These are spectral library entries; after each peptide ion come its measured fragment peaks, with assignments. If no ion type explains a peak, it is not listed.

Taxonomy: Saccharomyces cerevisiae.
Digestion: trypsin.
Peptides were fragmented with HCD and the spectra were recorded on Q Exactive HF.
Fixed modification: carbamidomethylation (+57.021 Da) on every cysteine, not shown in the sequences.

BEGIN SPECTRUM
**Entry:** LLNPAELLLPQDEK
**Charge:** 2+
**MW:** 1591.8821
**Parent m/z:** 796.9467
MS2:
616.292, 100 y5
199.180, 34 a2
729.380, 27 y6
227.175, 26 b2
298.140, 18 internal PAE
842.467, 16 y7
1252.668, 16 y11
620.339, 14 b6-H2O
129.102, 14 y1-H2O
524.303, 13 internal PAELL
341.216, 13 b3
411.225, 13 internal PAEL
341.145, 12 internal PQD
621.331, 11 b6-NH3
147.113, 11 y1
228.134, 11 internal LN
130.086, 11 y1-NH3
212.102, 10 internal NP
470.185, 10 internal PQDE
1084.573, 10 y9
598.281, 9 y5-H2O
637.387, 8 internal PAELLL
141.102, 8 internal PA-CO
955.530, 8 y8
169.097, 7 internal PA
391.183, 7 y3
243.134, 6 internal EL
638.356, 6 b6
END SPECTRUM
Reliability: very high, 99%

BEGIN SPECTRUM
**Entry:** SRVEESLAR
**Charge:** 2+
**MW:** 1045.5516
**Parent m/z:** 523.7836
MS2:
175.119, 100 y1
227.115, 74 b2-NH3
86.097, 70 immonium L/I
803.425, 43 y7
688.323, 39 b6
704.362, 39 y6
801.413, 30 b7
446.274, 29 y4
158.093, 28 y1-NH3
575.316, 27 y5
773.420, 26 a7
844.448, 23 a8
872.451, 18 b8
112.088, 17 immonium R-NH3
244.140, 15 b2
601.287, 13 b5
229.131, 12 y2-NH3
201.123, 10 internal SL
472.249, 9 b4
670.312, 8 b6-H2O
END SPECTRUM
Reliability: very high, 99%

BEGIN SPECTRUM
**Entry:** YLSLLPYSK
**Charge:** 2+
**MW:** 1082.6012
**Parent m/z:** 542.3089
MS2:
136.076, 100 immonium Y
86.097, 72 immonium L/I
494.261, 48 y4
249.160, 45 a2
234.145, 14 y2
233.129, 11 internal PY-CO
348.156, 11 internal PYS
201.124, 9 internal LS
129.103, 9 y1-H2O
607.351, 9 y5
807.455, 9 y7
261.124, 7 internal PY
84.081, 7 immonium K-NH3
314.208, 7 internal LSL
397.207, 6 y3
277.155, 6 b2
173.130, 5 internal LS-CO
216.137, 4 y2-H2O
346.175, 4 b3-H2O
147.113, 4 y1
END SPECTRUM
Reliability: very high, 99%